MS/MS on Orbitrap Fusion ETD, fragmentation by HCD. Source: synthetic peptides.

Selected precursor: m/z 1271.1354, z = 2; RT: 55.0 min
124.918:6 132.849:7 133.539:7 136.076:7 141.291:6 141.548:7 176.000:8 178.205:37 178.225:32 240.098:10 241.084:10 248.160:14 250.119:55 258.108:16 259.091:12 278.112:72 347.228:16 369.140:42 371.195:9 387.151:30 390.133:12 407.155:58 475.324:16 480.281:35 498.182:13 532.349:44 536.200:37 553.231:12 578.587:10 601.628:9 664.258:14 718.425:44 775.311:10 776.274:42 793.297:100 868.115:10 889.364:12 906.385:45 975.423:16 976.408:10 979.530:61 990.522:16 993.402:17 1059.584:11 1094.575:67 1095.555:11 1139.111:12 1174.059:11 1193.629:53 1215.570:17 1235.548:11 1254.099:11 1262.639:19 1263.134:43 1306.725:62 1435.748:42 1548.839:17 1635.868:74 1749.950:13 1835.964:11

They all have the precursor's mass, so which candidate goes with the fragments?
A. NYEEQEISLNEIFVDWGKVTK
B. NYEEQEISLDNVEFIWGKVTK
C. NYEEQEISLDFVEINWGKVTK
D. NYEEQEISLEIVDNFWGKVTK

It's D: NYEEQEISLEIVDNFWGKVTK.

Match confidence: almost certain, 99%
Interpreted peaks: y_2 = 248.160, y_3 = 347.228, y_4 = 475.324, y_5 = 532.349, y_6 = 718.425, y_8 = 979.530, y_9 = 1094.575, y_10 = 1193.629, y_11 = 1306.725, y_12 = 1435.748, y_13 = 1548.839, y_14 = 1635.868, b_2 = 278.112, b_3 = 407.155, b_4 = 536.200, b_5 = 664.258, b_6 = 793.297, b_7 = 906.385, b_8 = 993.402, b_10 = 1235.548, b_3-NH3 = 390.133, b_6-NH3 = 776.274, b_7-NH3 = 889.364, a_2 = 250.119, internal EQ-H2O = 240.098, internal EE-H2O = 241.084, internal EQ = 258.108, internal EE = 259.091, internal EEQ-H2O = 369.140, internal QEI = 371.195, internal EEQ = 387.151, immonium Y = 136.076